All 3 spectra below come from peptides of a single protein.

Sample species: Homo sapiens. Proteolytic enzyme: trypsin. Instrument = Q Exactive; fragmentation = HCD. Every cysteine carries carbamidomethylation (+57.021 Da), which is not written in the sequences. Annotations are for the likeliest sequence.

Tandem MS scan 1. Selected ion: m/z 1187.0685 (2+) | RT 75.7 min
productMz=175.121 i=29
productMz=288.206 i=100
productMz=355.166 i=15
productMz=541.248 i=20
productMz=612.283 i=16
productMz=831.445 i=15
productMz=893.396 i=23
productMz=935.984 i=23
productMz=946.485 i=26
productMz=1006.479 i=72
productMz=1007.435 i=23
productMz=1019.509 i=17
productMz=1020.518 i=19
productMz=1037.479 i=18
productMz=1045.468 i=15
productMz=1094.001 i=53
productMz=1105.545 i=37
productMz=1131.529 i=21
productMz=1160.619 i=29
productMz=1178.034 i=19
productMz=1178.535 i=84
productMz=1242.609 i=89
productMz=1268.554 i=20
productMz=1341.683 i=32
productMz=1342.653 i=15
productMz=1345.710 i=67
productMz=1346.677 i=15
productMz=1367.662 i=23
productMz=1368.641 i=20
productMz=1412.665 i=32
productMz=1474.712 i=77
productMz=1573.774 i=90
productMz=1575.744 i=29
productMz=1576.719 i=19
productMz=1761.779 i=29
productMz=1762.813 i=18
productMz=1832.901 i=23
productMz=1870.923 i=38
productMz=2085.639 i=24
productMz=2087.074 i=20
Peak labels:
m/z 175.121: y1 +R
m/z 288.206: y2 +I
m/z 893.396: y7
m/z 1006.479: y8 +L
m/z 1105.545: y9 +V
m/z 1242.609: y10 +H
m/z 1341.683: y11 +V
m/z 1575.744: y13 +YA
m/z 1832.901: y16 +AGE
m/z 1094.001: y19²⁺ +PQE
m/z 541.248: b4
m/z 612.283: b5 +A
m/z 1131.529: b10
m/z 1268.554: b11 +H
m/z 1367.662: b12 +V
m/z 1178.034: precursor-H2O²⁺
m/z 1178.535: precursor-NH3²⁺
m/z 355.166: int PQE
Shortlist: {"WPQEAGEYAVHVLCNSEDIR": "high, 99%"}

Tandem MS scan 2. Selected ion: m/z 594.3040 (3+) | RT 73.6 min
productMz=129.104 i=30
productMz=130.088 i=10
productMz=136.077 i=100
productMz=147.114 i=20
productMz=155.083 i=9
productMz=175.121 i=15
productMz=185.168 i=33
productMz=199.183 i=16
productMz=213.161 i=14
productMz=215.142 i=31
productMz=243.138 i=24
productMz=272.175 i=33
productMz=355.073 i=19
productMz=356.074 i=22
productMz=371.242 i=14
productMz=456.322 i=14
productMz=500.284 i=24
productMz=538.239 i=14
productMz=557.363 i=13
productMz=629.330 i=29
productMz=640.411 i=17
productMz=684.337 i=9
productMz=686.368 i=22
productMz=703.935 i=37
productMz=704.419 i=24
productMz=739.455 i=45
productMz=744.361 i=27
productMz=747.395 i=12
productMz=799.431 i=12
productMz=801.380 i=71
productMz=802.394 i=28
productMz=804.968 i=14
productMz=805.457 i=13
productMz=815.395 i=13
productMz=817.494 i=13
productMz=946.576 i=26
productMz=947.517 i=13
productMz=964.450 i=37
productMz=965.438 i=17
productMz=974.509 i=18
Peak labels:
m/z 175.121: y1 +R
m/z 272.175: y2 +P
m/z 371.242: y3 +V
m/z 500.284: y4 +E
m/z 629.330: y5 +E
m/z 744.361: y6 +D
m/z 801.380: y7 +G
m/z 964.450: y8 +Y
m/z 155.083: b2 +GP
m/z 686.368: b7-H2O
m/z 799.431: b8-H2O
m/z 136.077: immonium Y
Shortlist: {"GPYSISVLYGDEEVPR": "high, 99%"}

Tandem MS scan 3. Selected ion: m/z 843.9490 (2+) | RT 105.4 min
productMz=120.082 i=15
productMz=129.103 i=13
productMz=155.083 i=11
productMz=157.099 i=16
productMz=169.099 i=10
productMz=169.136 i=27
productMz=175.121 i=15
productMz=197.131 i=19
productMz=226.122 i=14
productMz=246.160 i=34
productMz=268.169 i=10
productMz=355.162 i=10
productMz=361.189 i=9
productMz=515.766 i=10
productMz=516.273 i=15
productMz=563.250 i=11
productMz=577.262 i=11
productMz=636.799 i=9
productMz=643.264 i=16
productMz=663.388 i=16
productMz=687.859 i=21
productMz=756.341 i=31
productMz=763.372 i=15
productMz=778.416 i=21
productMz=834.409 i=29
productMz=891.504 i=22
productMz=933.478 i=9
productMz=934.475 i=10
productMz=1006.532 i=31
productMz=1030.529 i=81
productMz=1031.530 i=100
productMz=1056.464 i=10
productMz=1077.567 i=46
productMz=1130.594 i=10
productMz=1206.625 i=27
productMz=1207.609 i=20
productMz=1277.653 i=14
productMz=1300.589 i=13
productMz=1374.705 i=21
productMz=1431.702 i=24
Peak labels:
m/z 175.121: y1 +R
m/z 663.388: y5
m/z 778.416: y6 +D
m/z 891.504: y7 +I
m/z 1006.532: y8 +D
m/z 1077.567: y9 +A
m/z 1206.625: y10 +E
m/z 1277.653: y11 +A
m/z 1374.705: y12 +P
m/z 687.859: y12²⁺
m/z 157.099: b2 +GV
m/z 129.103: a2
m/z 226.122: int GPA
m/z 120.082: immonium F
Shortlist: {"GVVGPAEADIDFDIIR": "high, 99%"}

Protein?
Filamin-A (FLNA, P21333).